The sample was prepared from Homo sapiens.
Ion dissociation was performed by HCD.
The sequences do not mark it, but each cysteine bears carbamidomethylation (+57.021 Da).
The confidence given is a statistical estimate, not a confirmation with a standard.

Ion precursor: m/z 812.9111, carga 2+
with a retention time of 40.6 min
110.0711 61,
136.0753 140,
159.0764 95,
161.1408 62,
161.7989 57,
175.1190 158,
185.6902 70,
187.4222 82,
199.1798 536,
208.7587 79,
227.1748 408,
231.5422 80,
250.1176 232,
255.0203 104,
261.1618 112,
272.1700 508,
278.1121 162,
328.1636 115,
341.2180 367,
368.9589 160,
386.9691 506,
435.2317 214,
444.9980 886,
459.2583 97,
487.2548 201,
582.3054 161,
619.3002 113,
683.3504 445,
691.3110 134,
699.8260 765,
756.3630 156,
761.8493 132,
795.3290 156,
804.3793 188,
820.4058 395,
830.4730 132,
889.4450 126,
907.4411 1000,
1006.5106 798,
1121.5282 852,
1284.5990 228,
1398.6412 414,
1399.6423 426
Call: LLNYDVSHTFYPR
Match confidence: 0.99
Modified residues: none
Share of listed intensity explained: 73%
Backbone bonds with an ion: 12 of 12
From protein: 5'-nucleotidase domain-containing protein 3 (NT5DC3, Q86UY8)
Protein positions: 507-519
Taxon: Homo sapiens
Peaks accounted for: imm. H = 110.0711, imm. Y = 136.0753, y1 = 175.1190, a2 = 199.1798, b2 = 227.1748, internal NY-CO = 250.1176, y2 = 272.1700, internal NY = 278.1121, b3 = 341.2180, y3 = 435.2317, b4-NH3 = 487.2548, y4 = 582.3054, b5 = 619.3002, y5 = 683.3504, y11-NH3^2 = 691.3110, y11^2 = 699.8260, y12^2 = 756.3630, y6 = 820.4058, y7 = 907.4411, y8 = 1006.5106, y9 = 1121.5282, y10 = 1284.5990, y11 = 1398.6412, y11 M+1 = 1399.6423